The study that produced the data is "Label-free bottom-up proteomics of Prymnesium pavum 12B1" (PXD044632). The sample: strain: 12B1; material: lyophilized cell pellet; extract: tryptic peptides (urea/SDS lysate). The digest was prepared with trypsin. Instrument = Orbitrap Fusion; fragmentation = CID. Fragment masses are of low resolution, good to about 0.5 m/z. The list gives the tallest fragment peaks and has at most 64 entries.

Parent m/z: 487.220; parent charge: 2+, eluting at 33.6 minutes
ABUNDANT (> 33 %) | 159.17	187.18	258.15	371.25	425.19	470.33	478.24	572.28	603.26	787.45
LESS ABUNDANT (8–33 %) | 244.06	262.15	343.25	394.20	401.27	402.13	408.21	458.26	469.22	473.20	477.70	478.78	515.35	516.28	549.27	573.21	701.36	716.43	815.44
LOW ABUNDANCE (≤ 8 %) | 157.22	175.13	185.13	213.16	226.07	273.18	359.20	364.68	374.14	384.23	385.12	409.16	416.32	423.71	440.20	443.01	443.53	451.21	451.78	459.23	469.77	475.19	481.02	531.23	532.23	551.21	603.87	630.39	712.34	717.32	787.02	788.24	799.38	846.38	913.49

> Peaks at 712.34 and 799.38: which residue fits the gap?
Gap: 87.04 | Match: serine (S) | Residue mass: 87.03

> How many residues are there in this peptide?
8 residues in total.

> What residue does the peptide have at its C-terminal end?
R, that is, arginine.

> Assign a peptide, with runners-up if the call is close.
ASNEFYSR [almost certain]

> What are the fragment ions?
  175.13 y1 +R
  262.15 y2 +S
  425.19 y3 +Y
  572.28 y4 +F
  701.36 y5 +E
  815.44 y6 +N
  451.78 y7^2 +S
  159.17 b2 +AS
  273.18 b3 +N
  402.13 b4 +E
  549.27 b5 +F
  712.34 b6 +Y
  799.38 b7 +S
  157.22 y1-H2O
  244.06 y2-H2O
  384.23 b4-H2O
  385.12 b4-NH3
  531.23 b5-H2O
  532.23 b5-NH3
  374.14 a4
  408.21 y6^2 or y3-NH3
  478.24 parent-H2O^2
  573.21 y4 M+1